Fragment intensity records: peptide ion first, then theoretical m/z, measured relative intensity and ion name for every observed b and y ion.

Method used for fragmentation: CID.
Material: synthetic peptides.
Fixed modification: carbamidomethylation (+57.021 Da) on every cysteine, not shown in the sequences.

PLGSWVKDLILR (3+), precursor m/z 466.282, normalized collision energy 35
175.119 / 10 (y1+)
201.147 / 8 (y3++)
211.144 / 48 (b2+)
268.166 / 7 (b3+)
288.203 / 19 (y2+)
315.203 / 1 (y5++)
355.198 / 6 (b4+)
379.250 / 45 (y6++)
401.287 / 43 (y3+)
428.784 / 15 (y7++)
442.237 / 46 (b8++)
498.779 / 14 (b9++)
514.371 / 51 (y4+)
521.824 / 22 (y8++)
541.277 / 34 (b5+)
555.321 / 3 (b10++)
565.340 / 25 (y9++)
593.851 / 999 (y10++)
629.398 / 161 (y5+)
640.345 / 54 (b6+)
650.393 / 238 (y11++)
757.493 / 50 (y6+)
768.440 / 10 (b7+)
856.561 / 8 (y7+)
883.467 / 2 (b8+)
996.551 / 2 (b9+)
1042.641 / 1 (y8+)
1109.635 / 2 (b10+)

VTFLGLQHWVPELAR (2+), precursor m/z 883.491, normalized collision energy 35
246.156 / 1 (y2+)
348.192 / 13 (b3+)
359.240 / 83 (y3+)
448.753 / 3 (b8++)
461.276 / 11 (b4+)
488.283 / 18 (y4+)
504.275 / 37 (y8++)
518.297 / 22 (b5+)
568.304 / 50 (y9++)
585.336 / 999 (y5+)
591.327 / 2 (b10++)
624.846 / 26 (y10++)
631.381 / 46 (b6+)
653.357 / 136 (y11++)
684.404 / 402 (y6+)
704.375 / 4 (b12++)
709.899 / 82 (y12++)
759.440 / 45 (b7+)
783.433 / 217 (y13++)
796.435 / 3 (b14++)
833.957 / 94 (y14++)
870.483 / 395 (y7+)
896.499 / 110 (b8+)
1007.542 / 528 (y8+)
1082.578 / 287 (b9+)
1135.601 / 268 (y9+)
1181.647 / 695 (b10+)
1248.685 / 58 (y10+)
1278.699 / 10 (b11+)
1305.706 / 180 (y11+)
1407.742 / 41 (b12+)
1418.790 / 18 (y12+)
1520.826 / 24 (b13+)
1565.859 / 9 (y13+)
1591.863 / 38 (b14+)

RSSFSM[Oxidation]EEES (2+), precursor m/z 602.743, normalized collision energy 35
235.092 / 49 (y2+)
244.140 / 26 (b2+)
283.140 / 2 (b5++)
331.172 / 20 (b3+)
364.135 / 20 (y3+)
421.179 / 21 (b7++)
478.241 / 95 (b4+)
485.700 / 139 (b8++)
493.178 / 126 (y4+)
550.222 / 999 (b9++)
565.273 / 41 (b5+)
640.213 / 23 (y5+)
712.308 / 122 (b6+)
727.245 / 47 (y6+)
841.351 / 108 (b7+)
874.313 / 54 (y7+)
961.346 / 24 (y8+)
970.393 / 310 (b8+)
1048.378 / 1 (y9+)
1099.436 / 44 (b9+)

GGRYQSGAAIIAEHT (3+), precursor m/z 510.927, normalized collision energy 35
229.106 / 1 (y4++)
257.124 / 26 (y2+)
271.151 / 4 (b3+)
281.640 / 1 (b5++)
285.648 / 45 (y5++)
325.156 / 7 (b6++)
342.190 / 101 (y6++)
353.667 / 6 (b7++)
377.708 / 53 (y7++)
386.167 / 130 (y3+)
389.186 / 62 (b8++)
413.227 / 9 (y8++)
424.704 / 266 (b9++)
434.215 / 9 (b4+)
457.204 / 429 (y4+)
481.246 / 999 (b10++)
537.788 / 326 (b11++)
549.283 / 4 (y11++)
562.273 / 29 (b5+)
570.288 / 685 (y5+)
573.307 / 345 (b12++)
630.815 / 1 (y12++)
637.828 / 89 (b13++)
649.305 / 11 (b6+)
683.372 / 168 (y6+)
706.327 / 449 (b7+)
706.357 / 449 (b14++)
737.376 / 1 (y14++)
754.409 / 77 (y7+)
777.364 / 54 (b8+)
825.446 / 11 (y8+)
848.401 / 122 (b9+)
882.468 / 4 (y9+)
961.485 / 40 (b10+)
969.500 / 3 (y10+)
1074.569 / 1 (b11+)

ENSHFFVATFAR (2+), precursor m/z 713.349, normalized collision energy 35
244.093 / 7 (b2+)
246.156 / 27 (y2+)
331.125 / 5 (b3+)
332.692 / 5 (y6++)
381.664 / 2 (b6++)
393.224 / 76 (y3+)
406.227 / 7 (y7++)
431.198 / 3 (b7++)
466.717 / 3 (b8++)
468.184 / 104 (b4+)
494.272 / 181 (y4+)
548.290 / 404 (y9++)
565.309 / 546 (y5+)
590.775 / 9 (b10++)
591.806 / 300 (y10++)
615.252 / 340 (b5+)
626.293 / 5 (b11++)
648.828 / 269 (y11++)
664.378 / 376 (y6+)
762.321 / 145 (b6+)
811.446 / 999 (y7+)
861.389 / 207 (b7+)
932.426 / 97 (b8+)
958.515 / 877 (y8+)
1033.474 / 42 (b9+)
1095.573 / 76 (y9+)
1180.542 / 22 (b10+)
1182.605 / 50 (y10+)
1251.579 / 36 (b11+)
1296.648 / 2 (y11+)